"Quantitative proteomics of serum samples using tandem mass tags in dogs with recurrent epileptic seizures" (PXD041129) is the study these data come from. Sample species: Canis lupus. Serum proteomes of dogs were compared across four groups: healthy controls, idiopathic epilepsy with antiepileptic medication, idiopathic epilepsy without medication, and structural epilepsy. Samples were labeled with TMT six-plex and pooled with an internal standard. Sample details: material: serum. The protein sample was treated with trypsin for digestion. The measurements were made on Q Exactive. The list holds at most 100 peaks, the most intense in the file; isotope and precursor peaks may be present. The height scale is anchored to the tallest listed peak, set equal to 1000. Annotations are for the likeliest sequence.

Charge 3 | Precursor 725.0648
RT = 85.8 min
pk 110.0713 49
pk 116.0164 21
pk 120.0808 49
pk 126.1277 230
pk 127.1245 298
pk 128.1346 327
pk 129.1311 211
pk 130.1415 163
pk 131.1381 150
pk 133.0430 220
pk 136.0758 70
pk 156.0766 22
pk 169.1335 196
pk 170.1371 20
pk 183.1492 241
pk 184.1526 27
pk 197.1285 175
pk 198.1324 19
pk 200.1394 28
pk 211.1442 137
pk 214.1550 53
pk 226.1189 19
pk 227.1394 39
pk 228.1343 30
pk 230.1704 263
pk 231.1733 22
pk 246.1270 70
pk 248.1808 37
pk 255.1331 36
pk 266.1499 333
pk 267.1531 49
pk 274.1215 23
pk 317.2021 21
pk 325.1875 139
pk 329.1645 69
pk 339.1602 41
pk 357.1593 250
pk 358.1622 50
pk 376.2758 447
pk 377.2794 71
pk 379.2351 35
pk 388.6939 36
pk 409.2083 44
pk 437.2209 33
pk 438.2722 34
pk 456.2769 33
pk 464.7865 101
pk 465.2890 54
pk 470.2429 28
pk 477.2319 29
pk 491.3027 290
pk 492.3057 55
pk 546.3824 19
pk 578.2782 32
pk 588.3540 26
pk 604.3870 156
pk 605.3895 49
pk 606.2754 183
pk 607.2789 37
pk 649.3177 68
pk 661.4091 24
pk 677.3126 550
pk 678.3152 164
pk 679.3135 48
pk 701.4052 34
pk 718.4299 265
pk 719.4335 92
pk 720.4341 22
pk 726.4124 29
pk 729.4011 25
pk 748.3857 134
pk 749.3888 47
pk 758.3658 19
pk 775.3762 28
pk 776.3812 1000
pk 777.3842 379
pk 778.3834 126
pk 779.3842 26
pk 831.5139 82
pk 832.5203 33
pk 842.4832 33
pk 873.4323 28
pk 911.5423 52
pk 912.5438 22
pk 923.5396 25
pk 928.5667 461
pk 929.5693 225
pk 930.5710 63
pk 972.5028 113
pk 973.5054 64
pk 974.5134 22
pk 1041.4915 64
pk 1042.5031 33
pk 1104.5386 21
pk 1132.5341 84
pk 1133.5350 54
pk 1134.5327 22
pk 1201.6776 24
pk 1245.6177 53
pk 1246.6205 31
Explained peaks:
mz,ion
376.2758,y1
491.3027,y2
604.3870,y3
718.4299,y4
831.5139,y5
928.5667,y6
464.7865,y6++
1201.6776,y8
317.2021,b1
477.2319,b2
606.2754,b3
677.3126,b4
776.3812,b5
873.4323,b6
972.5028,b7
1132.5341,b8
1245.6177,b9
701.4052,y4-NH3
911.5423,y6-NH3
456.2769,y6-NH3++
758.3658,b5-H2O
578.2782,a3
649.3177,a4
748.3857,a5
1104.5386,a8
169.1335,internal VP-CO
183.1492,internal LP-CO
197.1285,internal VP
200.1394,internal LN-CO
211.1442,internal LP
228.1343,internal LN
246.1270,internal C[Carbamidomethyl]L-CO
274.1215,internal C[Carbamidomethyl]L
325.1875,internal PLN
357.1593,internal PVC[Carbamidomethyl]
438.2722,internal LPLN
470.2429,internal PVC[Carbamidomethyl]L
133.0430,imm(C(cam))
230.1704,whole tag
126.1277,tag reporter
127.1245,tag reporter
128.1346,tag reporter
129.1311,tag reporter
130.1415,tag reporter
131.1381,tag reporter
170.1371,internal VP-CO M+1
184.1526,internal LP-CO M+1
198.1324,internal VP M+1
231.1733,whole tag M+1
358.1622,internal PVC[Carbamidomethyl] M+1
377.2794,y1 M+1
465.2890,y6++ M+1
492.3057,y2 M+1
605.3895,y3 M+1
607.2789,b3 M+1
678.3152,b4 M+1
679.3135,b4 M+2
719.4335,y4 M+1
720.4341,y4 M+2
749.3888,a5 M+1
777.3842,b5 M+1
778.3834,b5 M+2
779.3842,b5 M+3
832.5203,y5 M+1
912.5438,y6-NH3 M+1
929.5693,y6 M+1
930.5710,y6 M+2
973.5054,b7 M+1
974.5134,b7 M+2
1133.5350,b8 M+1
1134.5327,b8 M+2
1246.6205,b9 M+1
Top candidate: [TMT6plex]-SC[Carbamidomethyl]EAVPVC[Carbamidomethyl]LPLNLDK[TMT6plex] (99%)
Mods: a TMT 6/10/11-plex tag on the N-terminus, carbamidomethylation on C2, carbamidomethylation on C8 and a TMT 6/10/11-plex tag on K15 | Error: +1.7 ppm | Backbone bonds with an ion: 14 of 14 | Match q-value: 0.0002 | Measured neutral mass: 2172.173 Da | Residues whose order the peaks leave open: none